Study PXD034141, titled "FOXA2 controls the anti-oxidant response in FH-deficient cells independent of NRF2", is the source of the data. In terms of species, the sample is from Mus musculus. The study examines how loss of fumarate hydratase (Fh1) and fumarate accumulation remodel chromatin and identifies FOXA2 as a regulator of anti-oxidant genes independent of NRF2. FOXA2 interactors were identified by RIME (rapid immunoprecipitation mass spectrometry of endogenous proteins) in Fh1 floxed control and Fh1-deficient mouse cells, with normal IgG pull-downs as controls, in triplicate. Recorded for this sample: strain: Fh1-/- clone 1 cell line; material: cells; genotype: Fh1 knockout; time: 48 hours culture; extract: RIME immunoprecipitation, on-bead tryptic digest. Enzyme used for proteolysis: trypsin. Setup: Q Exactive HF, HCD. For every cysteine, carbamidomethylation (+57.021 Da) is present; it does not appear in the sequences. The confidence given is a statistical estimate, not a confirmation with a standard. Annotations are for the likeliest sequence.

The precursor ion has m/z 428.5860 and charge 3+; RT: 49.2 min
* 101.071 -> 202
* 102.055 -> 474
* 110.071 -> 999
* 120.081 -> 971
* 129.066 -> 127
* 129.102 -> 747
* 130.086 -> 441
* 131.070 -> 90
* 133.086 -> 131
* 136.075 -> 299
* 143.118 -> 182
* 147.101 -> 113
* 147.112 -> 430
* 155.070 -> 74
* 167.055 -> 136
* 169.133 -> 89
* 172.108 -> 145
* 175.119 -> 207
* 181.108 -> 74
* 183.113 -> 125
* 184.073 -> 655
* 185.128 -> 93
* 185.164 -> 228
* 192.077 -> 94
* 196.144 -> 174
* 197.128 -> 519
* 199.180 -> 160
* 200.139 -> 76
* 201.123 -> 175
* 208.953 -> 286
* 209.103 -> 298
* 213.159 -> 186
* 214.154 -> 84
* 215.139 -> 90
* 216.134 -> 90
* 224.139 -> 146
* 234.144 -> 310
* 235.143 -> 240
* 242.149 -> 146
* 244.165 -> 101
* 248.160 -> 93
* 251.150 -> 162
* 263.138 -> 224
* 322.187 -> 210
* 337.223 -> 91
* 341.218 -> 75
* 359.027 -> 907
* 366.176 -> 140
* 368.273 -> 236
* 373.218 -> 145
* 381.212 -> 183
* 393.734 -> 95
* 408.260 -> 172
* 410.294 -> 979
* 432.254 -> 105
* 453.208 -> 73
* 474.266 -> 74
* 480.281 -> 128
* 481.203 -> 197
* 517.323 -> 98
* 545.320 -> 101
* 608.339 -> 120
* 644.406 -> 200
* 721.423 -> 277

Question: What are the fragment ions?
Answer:
- y1, 147.112
- y2, 234.144
- y3, 381.212
- y4, 480.281
- y5, 608.339
- y6, 721.423
- b2, 242.149
- y1-H2O, 129.102
- y1-NH3, 130.086
- y2-H2O, 216.134
- b2-H2O, 224.139
- b3-H2O, 337.223
- b4-H2O, 408.260
- b5-H2O, 545.320
- b7-H2O^2+, 393.734
- a1, 101.071
- a2, 214.154
- int IAH, 322.187
- int LQV, 341.218
- imm. H, 110.071
- imm. F, 120.081

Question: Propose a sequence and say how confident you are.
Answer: QLIAHLQVFSK (prob. 0.99)

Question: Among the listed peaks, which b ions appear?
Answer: b2.

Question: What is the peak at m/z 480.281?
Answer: That peak, m/z 480.281, is y4: the last 4 residues (VFSK), charge 1+.

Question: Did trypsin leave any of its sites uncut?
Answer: No missed cleavages.

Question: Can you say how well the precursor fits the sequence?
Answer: m/z calculated: 428.5872. Resulting error: -2.8 ppm.